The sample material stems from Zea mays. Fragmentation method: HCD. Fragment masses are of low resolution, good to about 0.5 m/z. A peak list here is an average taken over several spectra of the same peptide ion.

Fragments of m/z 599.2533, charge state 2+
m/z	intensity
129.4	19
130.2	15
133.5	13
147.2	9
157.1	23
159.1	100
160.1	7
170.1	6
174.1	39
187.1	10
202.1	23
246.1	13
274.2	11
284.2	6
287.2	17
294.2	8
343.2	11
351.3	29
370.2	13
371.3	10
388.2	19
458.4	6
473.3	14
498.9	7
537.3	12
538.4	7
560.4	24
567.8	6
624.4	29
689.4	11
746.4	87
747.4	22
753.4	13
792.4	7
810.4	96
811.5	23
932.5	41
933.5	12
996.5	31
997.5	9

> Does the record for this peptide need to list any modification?
Yes. Modification list: oxidation on M9.

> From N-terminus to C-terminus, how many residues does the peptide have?
The peptide is 10 residues long.

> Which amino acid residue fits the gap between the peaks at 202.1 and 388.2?
A gap of 186.1 fits tryptophan (W), residue mass 186.1.

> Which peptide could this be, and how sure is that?
NSWGESWGM[Oxidation]K 99%

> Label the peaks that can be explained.
130.2 y(1)-NH3; 147.2 y(1); 159.1 immonium W; 174.1 a(2); 202.1 b(2); 294.2 y(2); 351.3 y(3); 370.2 b(3)-H2O; 388.2 b(3); 498.9 y(8)²⁺; 537.3 y(4); 624.4 y(5); 753.4 y(6); 792.4 y(7)-H2O; 810.4 y(7); 811.5 y(7)+i; 996.5 y(8); 997.5 y(8)+i

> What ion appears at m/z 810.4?
m/z 810.4 is labelled y(7), which refers to the last 7 residues (GESWGMK), charge 1+.